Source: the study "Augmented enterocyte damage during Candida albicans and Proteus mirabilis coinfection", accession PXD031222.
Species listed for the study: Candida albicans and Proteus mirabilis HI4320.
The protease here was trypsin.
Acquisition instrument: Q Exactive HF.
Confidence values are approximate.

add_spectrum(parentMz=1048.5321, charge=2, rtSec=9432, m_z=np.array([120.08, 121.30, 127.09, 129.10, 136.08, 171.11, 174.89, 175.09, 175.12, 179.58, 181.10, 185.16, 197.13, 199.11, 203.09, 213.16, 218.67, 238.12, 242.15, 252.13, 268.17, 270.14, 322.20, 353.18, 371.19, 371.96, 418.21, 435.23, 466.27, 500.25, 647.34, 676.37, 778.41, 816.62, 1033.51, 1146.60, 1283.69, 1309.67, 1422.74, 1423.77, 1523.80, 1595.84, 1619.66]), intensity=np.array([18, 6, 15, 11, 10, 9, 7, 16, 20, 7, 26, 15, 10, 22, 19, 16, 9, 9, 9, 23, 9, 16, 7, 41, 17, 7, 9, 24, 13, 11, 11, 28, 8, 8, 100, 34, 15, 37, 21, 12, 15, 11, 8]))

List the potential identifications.
AMTPTATLYLPMEGLAPYR (prob. 99%)

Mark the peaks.
175.12 (y(1)); 435.23 (y(3)); 676.37 (y(6)); 1033.51 (y(9)); 1146.60 (y(10)); 1309.67 (y(11)); 1422.74 (y(12)); 1523.80 (y(13)); 203.09 (b(2)); 418.21 (y(3)-NH3); 175.09 (a(2)); 171.11 (int. GL); 181.10 (int. TP-H2O); 199.11 (int. TP); 242.15 (int. GLA); 252.13 (int. PTA-H2O); 270.14 (int. PTA); 371.19 (int. TPTA); 647.34 (int. PTATLY); 136.08 (Imm-Y)

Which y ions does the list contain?
y1, y3, y6, y9, y10, y11, y12 and y13.

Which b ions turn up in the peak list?
b2.

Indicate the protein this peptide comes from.
Aminotransferase (tyrB, B4EYI8, Proteus mirabilis), residues 58 to 76.